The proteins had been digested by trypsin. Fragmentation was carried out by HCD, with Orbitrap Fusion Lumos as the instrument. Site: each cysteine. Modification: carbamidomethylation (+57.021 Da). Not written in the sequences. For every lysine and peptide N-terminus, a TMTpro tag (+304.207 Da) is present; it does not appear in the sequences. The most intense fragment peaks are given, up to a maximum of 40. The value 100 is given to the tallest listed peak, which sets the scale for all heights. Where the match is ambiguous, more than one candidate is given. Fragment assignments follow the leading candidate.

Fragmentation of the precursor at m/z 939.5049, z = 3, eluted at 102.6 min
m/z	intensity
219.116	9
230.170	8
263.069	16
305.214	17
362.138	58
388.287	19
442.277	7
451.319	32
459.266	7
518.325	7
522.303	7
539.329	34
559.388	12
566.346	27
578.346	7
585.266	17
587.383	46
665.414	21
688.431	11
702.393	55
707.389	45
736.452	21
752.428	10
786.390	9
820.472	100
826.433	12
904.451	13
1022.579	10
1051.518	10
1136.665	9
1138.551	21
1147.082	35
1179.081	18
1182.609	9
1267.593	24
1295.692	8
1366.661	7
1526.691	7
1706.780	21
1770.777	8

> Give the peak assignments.
y1 +K at 451.32 | y2 +D at 566.35 | y3 +V at 665.41 | y4 +A at 736.45 | y7 +GTQ at 1022.58 | y8 +C at 1182.61 | y9 +L at 1295.69 | b3 +SSV at 578.35 | b4 +E at 707.39 | b5 +L at 820.47 | whole tag at 305.21

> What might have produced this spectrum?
{"SSVELPPYSGTVLCGTQAVDK": 0.99}

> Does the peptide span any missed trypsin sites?
Zero missed sites.

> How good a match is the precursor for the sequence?
The mass error is +0.2 ppm, as the calculated m/z is 939.5047.

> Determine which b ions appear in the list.
b3, b4 and b5.

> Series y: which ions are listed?
y1, y2, y3, y4, y7, y8 and y9.